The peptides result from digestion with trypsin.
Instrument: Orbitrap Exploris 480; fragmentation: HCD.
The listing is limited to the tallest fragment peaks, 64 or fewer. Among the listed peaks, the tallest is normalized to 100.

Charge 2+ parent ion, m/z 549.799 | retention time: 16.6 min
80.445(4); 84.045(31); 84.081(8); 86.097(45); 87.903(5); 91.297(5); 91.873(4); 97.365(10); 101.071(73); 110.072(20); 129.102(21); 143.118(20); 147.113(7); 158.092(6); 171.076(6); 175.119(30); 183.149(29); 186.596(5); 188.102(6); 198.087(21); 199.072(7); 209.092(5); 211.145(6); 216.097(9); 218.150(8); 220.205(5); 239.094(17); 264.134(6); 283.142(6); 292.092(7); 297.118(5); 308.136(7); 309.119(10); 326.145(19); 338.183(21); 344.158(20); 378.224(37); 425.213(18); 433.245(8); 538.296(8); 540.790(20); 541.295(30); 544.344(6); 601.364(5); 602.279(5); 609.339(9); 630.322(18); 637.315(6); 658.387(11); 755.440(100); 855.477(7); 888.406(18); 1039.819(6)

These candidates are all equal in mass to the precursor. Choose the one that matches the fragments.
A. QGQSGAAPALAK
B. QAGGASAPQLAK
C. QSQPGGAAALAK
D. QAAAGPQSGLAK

C, namely QSQPGGAAALAK. b and y ions matched: 2 for A, 2 for B, 9 for C and 2 for D.

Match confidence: confident
Peak identities:
immonium Q-NH3 84.045
immonium K-NH3 84.081
immonium L/I 86.097
a1+ 101.071
y1-H2O+ 129.102
y1+ 147.113
a2+ 188.102
b2-H2O+ 198.087
b2-NH3+ 199.072
b2+ 216.097
y2+ 218.150
internal-QPG 283.142
b3-H2O+ 326.145
b3+ 344.158
y9++ 378.224
internal-PGGAAA 425.213
parent-H2O++ 540.790
y6+ 544.344
y7+ 601.364
y8+ 658.387
y9+ 755.440